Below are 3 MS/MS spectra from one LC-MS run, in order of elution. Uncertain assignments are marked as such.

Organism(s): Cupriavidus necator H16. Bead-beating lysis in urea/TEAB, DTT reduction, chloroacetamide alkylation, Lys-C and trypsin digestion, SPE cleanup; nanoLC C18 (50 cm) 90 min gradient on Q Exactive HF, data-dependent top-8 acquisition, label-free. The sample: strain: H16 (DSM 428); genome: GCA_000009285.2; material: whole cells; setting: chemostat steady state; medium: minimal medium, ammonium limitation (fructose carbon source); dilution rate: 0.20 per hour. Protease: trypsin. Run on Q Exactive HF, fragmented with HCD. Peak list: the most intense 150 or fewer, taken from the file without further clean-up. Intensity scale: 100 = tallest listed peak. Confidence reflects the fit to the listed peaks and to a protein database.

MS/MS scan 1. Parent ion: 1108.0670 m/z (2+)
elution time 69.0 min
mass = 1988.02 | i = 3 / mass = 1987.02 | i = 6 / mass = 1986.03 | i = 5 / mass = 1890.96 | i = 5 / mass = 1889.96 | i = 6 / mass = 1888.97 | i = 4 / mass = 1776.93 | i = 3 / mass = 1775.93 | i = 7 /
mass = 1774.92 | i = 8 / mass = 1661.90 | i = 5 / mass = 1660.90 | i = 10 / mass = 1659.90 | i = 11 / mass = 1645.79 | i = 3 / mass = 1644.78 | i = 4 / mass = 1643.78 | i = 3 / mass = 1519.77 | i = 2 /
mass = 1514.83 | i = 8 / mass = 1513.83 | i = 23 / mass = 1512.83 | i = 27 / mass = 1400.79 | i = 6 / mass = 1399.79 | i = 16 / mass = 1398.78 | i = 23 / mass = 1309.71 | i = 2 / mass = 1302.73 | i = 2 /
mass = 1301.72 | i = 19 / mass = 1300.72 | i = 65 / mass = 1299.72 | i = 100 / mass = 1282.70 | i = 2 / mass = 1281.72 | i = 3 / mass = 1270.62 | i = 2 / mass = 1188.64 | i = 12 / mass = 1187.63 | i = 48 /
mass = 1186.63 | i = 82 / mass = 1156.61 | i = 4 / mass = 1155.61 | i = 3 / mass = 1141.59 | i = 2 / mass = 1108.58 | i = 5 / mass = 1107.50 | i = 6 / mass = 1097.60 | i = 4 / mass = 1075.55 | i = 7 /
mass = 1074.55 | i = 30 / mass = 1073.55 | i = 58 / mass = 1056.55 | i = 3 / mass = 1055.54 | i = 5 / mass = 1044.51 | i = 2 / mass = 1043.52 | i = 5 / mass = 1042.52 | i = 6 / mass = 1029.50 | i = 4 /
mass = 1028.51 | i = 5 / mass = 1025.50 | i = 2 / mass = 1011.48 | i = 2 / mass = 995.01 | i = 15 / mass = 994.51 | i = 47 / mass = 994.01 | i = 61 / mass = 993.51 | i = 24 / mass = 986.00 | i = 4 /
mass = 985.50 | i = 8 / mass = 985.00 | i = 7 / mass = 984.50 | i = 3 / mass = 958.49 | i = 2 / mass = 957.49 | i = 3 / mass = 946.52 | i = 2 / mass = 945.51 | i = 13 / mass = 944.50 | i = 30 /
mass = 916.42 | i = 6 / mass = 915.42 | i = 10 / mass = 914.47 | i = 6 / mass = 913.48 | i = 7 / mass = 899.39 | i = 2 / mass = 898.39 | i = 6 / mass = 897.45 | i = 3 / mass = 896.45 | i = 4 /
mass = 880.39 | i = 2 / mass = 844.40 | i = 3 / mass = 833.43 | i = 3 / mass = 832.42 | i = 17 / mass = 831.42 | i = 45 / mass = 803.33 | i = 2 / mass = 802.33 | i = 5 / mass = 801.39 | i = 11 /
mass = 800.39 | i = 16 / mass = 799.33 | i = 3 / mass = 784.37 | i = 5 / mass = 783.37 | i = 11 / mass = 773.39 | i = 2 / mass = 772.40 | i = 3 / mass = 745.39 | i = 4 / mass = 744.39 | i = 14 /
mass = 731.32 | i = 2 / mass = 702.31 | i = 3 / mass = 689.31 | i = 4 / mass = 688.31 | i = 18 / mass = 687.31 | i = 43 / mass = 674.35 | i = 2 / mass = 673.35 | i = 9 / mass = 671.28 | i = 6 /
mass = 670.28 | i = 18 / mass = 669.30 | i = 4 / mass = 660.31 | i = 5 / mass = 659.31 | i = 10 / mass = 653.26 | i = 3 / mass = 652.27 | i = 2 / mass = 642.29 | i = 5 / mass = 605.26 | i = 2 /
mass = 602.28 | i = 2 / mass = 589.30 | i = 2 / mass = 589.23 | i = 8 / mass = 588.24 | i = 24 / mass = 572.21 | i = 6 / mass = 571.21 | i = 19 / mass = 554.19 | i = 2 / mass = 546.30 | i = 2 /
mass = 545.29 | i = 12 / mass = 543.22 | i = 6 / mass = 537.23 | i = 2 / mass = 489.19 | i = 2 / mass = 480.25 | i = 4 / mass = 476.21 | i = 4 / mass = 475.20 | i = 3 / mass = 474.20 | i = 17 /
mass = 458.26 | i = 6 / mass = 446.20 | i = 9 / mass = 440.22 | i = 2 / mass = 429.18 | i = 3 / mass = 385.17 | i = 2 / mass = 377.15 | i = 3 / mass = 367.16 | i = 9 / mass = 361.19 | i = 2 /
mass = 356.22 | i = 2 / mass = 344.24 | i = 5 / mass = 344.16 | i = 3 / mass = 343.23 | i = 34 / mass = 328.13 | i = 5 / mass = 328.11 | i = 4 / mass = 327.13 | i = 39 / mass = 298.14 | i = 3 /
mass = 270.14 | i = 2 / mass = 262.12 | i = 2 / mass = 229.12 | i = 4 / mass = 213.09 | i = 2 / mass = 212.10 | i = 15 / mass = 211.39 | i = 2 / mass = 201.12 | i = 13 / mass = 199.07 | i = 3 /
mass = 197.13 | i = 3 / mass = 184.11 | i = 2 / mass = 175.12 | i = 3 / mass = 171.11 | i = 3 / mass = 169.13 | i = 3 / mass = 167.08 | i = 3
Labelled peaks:
y3: 343.23
y4: 458.26
y5: 545.29
y6: 673.35
y7: 744.39
y8: 831.42
y9: 944.50
y10: 1073.55
y11: 1186.63
y12: 1299.72
y13: 1398.78
y14: 1512.83
y15: 1659.90
y16: 1774.92
y17: 1888.97
y18: 1986.03
y18 2+: 993.51
b2: 229.12
b4: 440.22
b6: 702.31
b8: 915.42
b9: 1028.51
b10: 1141.59
y10-H2O: 1055.54
y12-H2O: 1281.72
y12-NH3: 1282.70
y18-H2O 2+: 984.50
y18-NH3 2+: 985.00
b5-H2O: 537.23
b7-NH3: 799.33
b8-NH3: 898.39
b9-NH3: 1011.48
a2: 201.12
PV-CO internal: 169.13
PN-CO internal: 184.11
PV internal: 197.13
PN internal: 212.10
DP internal: 213.09
FN internal: 262.12
PND internal: 327.13
IIE internal: 356.22
FNV internal: 361.19
NDF internal: 377.15
PNDF internal: 474.20
DFNV internal: 476.21
PNDFN internal: 588.24
PNDFNV internal: 687.31
PND internal isotope: 328.13
y3 isotope: 344.24
PNDF internal isotope: 475.20
y5 isotope: 546.30
y6 isotope: 674.35
PNDFNV internal isotope: 688.31
PNDFNV internal 2nd isotope: 689.31
y7 isotope: 745.39
y8 isotope: 832.42
y8 2nd isotope: 833.43
b8-NH3 isotope: 899.39
b8 isotope: 916.42
y9 isotope: 945.51
y9 2nd isotope: 946.52
y18-NH3 2+ isotope: 985.50
y18-NH3 2+ 2nd isotope: 986.00
y18 2+ isotope: 994.01
y18 2+ 2nd isotope: 994.51
y18 2+ 3rd isotope: 995.01
b9 isotope: 1029.50
y10-H2O isotope: 1056.55
y10 isotope: 1074.55
y10 2nd isotope: 1075.55
y11 isotope: 1187.63
y11 2nd isotope: 1188.64
y12 isotope: 1300.72
y12 2nd isotope: 1301.72
y12 3rd isotope: 1302.73
y13 isotope: 1399.79
y13 2nd isotope: 1400.79
y14 isotope: 1513.83
y14 2nd isotope: 1514.83
y15 isotope: 1660.90
y15 2nd isotope: 1661.90
y16 isotope: 1775.93
y16 2nd isotope: 1776.93
y17 isotope: 1889.96
y17 2nd isotope: 1890.96
y18 isotope: 1987.02
y18 2nd isotope: 1988.02
Top candidate: DIPNDFNVIIEISAQSDPVK as its M+1 isotope, 0.99

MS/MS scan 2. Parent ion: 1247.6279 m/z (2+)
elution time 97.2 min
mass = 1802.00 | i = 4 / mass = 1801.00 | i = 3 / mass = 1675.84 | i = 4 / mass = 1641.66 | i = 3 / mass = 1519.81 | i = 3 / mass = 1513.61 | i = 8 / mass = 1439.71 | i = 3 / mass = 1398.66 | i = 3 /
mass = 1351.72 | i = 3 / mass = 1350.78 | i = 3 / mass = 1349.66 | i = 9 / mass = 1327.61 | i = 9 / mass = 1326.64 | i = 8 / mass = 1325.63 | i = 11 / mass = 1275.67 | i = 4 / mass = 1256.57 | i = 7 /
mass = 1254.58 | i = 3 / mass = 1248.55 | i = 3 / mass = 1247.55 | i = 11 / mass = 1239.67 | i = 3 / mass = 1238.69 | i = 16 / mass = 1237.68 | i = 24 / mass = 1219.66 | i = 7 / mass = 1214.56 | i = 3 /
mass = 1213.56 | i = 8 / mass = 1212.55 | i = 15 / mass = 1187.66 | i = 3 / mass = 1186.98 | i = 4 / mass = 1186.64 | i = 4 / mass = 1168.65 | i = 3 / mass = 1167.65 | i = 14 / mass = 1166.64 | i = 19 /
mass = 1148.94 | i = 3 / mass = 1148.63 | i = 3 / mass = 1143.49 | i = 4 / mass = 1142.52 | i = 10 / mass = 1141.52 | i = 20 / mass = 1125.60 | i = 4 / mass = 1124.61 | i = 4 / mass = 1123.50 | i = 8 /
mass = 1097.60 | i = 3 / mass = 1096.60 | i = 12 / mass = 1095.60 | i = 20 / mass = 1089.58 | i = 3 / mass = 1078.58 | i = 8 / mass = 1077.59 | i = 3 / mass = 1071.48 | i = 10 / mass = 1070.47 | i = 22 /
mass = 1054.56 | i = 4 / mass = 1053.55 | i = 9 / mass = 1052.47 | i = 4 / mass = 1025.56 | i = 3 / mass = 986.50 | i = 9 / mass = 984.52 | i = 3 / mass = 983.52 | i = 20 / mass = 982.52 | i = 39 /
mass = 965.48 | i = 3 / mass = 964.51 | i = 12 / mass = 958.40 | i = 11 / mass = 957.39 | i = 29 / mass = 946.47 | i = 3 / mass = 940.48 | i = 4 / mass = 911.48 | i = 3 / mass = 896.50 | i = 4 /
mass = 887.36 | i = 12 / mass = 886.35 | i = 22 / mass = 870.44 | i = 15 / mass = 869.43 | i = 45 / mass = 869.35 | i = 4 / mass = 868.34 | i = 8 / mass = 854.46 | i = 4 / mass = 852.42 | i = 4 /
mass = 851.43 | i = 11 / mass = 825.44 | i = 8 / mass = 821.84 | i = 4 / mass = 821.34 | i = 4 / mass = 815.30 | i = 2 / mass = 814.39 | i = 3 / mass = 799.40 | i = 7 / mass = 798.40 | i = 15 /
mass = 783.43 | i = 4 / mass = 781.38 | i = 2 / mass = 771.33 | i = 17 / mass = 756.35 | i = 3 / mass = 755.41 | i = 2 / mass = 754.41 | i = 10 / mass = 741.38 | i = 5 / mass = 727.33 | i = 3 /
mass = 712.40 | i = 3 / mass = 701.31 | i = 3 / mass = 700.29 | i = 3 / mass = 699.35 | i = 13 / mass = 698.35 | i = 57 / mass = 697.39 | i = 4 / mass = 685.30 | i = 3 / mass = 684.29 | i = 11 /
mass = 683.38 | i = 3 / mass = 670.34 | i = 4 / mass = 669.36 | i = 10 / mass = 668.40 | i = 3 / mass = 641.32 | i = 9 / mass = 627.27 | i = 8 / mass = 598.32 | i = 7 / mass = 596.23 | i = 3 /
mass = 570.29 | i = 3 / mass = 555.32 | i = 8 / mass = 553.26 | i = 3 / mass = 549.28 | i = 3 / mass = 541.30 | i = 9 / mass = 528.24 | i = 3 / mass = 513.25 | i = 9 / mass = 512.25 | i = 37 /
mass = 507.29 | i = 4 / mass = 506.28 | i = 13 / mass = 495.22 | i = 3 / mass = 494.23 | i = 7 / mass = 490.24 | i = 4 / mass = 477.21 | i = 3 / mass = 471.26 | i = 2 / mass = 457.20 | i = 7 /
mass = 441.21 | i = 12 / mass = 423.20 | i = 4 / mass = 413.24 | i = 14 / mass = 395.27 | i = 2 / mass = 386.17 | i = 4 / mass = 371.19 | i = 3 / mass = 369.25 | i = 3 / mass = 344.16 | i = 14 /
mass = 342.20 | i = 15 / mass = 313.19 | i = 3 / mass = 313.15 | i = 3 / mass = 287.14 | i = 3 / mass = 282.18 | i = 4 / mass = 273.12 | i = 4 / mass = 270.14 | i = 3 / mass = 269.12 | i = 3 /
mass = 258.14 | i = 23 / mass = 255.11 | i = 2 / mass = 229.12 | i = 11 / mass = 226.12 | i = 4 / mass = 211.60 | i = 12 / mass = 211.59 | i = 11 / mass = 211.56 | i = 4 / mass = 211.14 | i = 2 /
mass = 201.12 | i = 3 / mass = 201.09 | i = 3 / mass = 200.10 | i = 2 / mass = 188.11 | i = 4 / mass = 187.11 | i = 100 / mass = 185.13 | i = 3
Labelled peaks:
y2: 187.11
y3: 258.14
y8: 698.35
y13: 1143.49
y14: 1256.57
y15: 1327.61
y16: 1398.66
b2: 229.12
b3: 342.20
b4: 413.24
b5: 541.30
b6: 598.32
b7: 669.36
b8: 798.40
b9: 869.43
b10: 982.52
b11: 1095.60
b12: 1166.64
b13: 1237.68
b14: 1350.78
y6-H2O: 512.25
b9-H2O: 851.43
b9-NH3: 852.42
b10-H2O: 964.51
b11-H2O: 1077.59
b11-NH3: 1078.58
b12-H2O: 1148.63
b13-H2O: 1219.66
b16-NH3: 1519.81
a2: 201.12
LA internal: 185.13
AQ internal: 200.10
AE internal: 201.09
PAG internal: 226.12
GSQ-H2O internal: 255.11
SQA-H2O internal: 269.12
GSQ internal: 273.12
SQA internal: 287.14
PAGS internal: 313.15
LAQ internal: 313.19
AGSQ internal: 344.16
AILA internal: 369.25
ALAD internal: 371.19
QGAE internal: 386.17
PAGSQ internal: 441.21
y2 isotope: 188.11
y6-H2O isotope: 513.25
y8 isotope: 699.35
b8 isotope: 799.40
b9 isotope: 870.44
b10 isotope: 983.52
b10 2nd isotope: 984.52
b11 isotope: 1096.60
b11 2nd isotope: 1097.60
b12 isotope: 1167.65
b12 2nd isotope: 1168.65
b13 isotope: 1238.69
Top candidate: DLLAQGAEAILAALADSGDPAGSQAPA as its M+1 isotope, 0.99

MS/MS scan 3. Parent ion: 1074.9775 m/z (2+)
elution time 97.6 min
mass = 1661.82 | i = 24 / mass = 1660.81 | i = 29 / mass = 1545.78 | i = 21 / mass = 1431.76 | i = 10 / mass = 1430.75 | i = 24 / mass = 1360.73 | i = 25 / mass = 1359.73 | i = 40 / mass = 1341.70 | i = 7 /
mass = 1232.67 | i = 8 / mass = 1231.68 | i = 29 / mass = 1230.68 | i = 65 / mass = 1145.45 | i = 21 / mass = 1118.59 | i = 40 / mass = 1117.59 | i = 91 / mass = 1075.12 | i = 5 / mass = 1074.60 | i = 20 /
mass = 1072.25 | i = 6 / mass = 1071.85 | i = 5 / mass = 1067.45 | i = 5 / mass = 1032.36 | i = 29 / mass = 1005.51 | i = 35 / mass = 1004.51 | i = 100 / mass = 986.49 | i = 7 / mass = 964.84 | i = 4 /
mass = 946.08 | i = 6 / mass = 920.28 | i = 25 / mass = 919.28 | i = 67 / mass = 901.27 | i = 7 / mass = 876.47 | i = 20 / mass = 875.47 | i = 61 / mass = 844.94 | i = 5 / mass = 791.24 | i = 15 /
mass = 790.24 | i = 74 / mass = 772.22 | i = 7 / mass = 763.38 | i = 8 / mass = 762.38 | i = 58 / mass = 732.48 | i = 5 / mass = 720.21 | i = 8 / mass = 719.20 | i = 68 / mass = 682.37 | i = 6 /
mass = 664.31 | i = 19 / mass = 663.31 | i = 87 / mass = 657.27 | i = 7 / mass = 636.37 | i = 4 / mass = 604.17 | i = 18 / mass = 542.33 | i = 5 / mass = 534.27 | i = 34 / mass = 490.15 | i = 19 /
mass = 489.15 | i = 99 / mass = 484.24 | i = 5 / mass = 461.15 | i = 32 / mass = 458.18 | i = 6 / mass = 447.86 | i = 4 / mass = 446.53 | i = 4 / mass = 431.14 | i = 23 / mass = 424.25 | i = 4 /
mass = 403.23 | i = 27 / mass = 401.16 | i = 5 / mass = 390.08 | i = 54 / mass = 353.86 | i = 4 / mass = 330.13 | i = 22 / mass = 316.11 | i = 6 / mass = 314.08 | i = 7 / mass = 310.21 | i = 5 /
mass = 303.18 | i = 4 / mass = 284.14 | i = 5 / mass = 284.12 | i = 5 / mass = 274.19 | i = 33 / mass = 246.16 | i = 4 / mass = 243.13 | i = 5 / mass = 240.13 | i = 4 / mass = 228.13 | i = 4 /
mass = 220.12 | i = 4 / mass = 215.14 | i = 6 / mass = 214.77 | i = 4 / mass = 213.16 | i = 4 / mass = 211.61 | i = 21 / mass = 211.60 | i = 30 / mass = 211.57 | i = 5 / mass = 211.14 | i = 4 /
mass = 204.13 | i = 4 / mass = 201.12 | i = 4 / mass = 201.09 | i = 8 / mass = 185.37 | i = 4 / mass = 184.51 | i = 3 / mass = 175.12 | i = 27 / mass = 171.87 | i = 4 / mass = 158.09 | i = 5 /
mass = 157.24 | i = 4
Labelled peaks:
y1: 175.12
y2: 274.19
y3: 403.23
y4: 534.27
y5: 663.31
y6: 762.38
y7: 875.47
y8: 1004.51
y9: 1117.59
y10: 1230.68
y11: 1359.73
y12: 1430.75
y13: 1545.78
y14: 1660.81
b3: 390.08
b4: 489.15
b5: 604.17
b6: 719.20
b7: 790.24
b8: 919.28
b9: 1032.36
b10: 1145.45
y1-NH3: 158.09
y8-H2O: 986.49
y11-H2O: 1341.70
b7-H2O: 772.22
b8-H2O: 901.27
a4: 461.15
AE internal: 201.09
LV internal: 213.16
EL-CO internal: 215.14
EL internal: 243.13
DAE internal: 316.11
VDD internal: 330.13
VDDA internal: 401.16
DDAE internal: 431.14
b4 isotope: 490.15
y5 isotope: 664.31
b6 isotope: 720.21
y6 isotope: 763.38
b7 isotope: 791.24
y7 isotope: 876.47
b8 isotope: 920.28
y8 isotope: 1005.51
y9 isotope: 1118.59
y10 isotope: 1231.68
y10 2nd isotope: 1232.67
y11 isotope: 1360.73
y12 isotope: 1431.76
y14 isotope: 1661.82
Top candidate: C[Pyro-carbamidomethyl]DMVDDAELLELVEMEVR, 0.70